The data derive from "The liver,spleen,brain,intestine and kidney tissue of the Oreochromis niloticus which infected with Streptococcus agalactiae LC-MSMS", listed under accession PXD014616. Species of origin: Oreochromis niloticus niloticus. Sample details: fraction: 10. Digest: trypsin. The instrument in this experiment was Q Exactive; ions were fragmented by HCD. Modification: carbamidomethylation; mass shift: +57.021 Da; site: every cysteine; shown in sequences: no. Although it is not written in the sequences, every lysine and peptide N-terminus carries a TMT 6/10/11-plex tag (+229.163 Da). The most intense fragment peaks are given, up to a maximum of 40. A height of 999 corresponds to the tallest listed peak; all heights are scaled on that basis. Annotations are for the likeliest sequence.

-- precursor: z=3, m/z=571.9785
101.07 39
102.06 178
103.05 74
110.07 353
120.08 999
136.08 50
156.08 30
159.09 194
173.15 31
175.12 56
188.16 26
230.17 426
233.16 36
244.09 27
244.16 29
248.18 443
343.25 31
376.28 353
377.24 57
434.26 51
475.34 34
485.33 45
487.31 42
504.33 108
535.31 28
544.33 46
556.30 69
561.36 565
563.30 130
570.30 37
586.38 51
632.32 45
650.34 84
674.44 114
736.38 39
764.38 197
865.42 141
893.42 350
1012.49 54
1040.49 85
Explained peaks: Q immonium = 101.07 | E immonium = 102.06 | F immonium = 120.08 | cleaved tag = 230.17 | int(NE) = 244.09 | y2-NH3^2+ = 244.16 | y1 = 376.28 | b1 = 377.24 | b2 = 434.26 | y2-NH3 = 487.31 | y2 = 504.33 | a3 = 535.31 | y3-NH3 = 544.33 | y3 = 561.36 | b3 = 563.30 | b4-H2O = 632.32 | b4 = 650.34 | y4 = 674.44 | a5 = 736.38 | b5 = 764.38 | a6 = 865.42 | b6 = 893.42 | a7 = 1012.49 | b7 = 1040.49
Best match: FGESNEFIGQK
Probability correct: 99%
Chemical formula: C72[13C]8H122N16[15N]2O23; Theoretical neutral mass: 1712.9139 Da; Precursor error: -0.2 ppm; Matched intensity: 73%; Cleavages seen: 10 of 10; Protein match: Triosephosphate isomerase (TPI1, A0A669FC11); Protein positions: 101-111